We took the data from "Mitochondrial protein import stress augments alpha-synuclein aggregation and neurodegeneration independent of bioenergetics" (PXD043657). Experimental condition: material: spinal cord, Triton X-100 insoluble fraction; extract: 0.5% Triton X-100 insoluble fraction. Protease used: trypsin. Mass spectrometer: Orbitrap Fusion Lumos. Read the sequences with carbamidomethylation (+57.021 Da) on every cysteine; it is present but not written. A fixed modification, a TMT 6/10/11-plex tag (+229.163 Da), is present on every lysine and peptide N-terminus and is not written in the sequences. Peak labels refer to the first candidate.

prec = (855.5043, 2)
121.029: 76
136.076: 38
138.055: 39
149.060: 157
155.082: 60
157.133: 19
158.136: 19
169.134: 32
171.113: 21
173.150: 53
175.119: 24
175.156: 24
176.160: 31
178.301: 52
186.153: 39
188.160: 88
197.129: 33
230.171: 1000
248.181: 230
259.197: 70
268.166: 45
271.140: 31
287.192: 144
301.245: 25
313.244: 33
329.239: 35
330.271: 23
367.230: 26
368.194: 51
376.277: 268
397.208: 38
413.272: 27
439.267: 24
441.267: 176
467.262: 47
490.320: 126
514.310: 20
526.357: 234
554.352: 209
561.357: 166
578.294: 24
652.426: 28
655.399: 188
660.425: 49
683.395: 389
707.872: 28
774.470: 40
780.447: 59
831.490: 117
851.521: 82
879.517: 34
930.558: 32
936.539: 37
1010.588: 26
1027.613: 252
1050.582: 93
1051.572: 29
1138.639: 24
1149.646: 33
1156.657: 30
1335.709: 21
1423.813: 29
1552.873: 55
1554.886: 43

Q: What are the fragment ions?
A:
int(PG) 155.082
int(PV-CO) 169.134
int(GL) 171.113
int(PV) 197.129
cleaved tag 230.171
a1 259.197
int(PGL) 268.166
int(VGN) 271.140
b1 287.192
int(PVGN) 368.194
y1 376.277
int(PGLE) 397.208
a3 413.272
b3 441.267
int(PVGNV) 467.262
y2 490.320
y8 2+ 514.310
a4 526.357
b4 554.352
y3 561.357
a5 655.399
y4 660.425
b5 683.395
y5 774.470
b6 780.447
y6 831.490
a7 851.521
b7 879.517
y7 930.558
b8 936.539
y8-NH3 1010.588
y8 1027.613
b9 1050.582
y9-H2O 1138.639
b10 1149.646
y9 1156.657
y12 1423.813

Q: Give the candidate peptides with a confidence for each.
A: GPGLEPVGNVANK
Match probability: 99%

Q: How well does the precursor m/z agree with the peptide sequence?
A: From the calculated m/z, 855.5012, an error of +3.7 ppm follows.

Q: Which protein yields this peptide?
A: Filamin-C (Flnc, Q8VHX6), residues 383 to 395.